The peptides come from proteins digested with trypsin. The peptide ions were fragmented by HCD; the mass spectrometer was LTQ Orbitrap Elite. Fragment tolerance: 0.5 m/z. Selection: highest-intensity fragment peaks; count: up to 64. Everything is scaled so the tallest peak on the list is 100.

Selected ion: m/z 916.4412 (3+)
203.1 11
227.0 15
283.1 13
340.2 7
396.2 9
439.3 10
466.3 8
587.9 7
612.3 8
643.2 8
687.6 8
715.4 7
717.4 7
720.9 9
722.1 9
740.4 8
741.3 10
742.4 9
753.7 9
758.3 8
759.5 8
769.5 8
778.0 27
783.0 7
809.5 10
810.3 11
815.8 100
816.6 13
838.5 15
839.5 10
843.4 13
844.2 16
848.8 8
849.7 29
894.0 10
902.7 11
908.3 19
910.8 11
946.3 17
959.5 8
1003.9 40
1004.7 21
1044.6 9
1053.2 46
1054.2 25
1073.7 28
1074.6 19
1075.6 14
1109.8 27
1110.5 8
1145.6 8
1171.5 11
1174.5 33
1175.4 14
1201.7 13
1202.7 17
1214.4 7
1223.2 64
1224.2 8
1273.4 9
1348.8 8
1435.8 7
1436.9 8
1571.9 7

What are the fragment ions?
717.4 y6
1174.5 y10
587.9 y10(2+)
810.3 y14(2+)
838.5 y15(2+)
902.7 y16(2+)
946.3 y17(2+)
1003.9 y18(2+)
1053.2 y19(2+)
1109.8 y20(2+)
740.4 y20(3+)
783.0 y21(3+)
815.8 y22(3+)
1273.4 y23(2+)
203.1 b2
643.2 b6
1201.7 b22(2+)
910.8 parent-18(3+)
1175.4 y10 isotope

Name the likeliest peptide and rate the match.
SDTPEIVDSQGDETVNTEIEELKAK - 0.99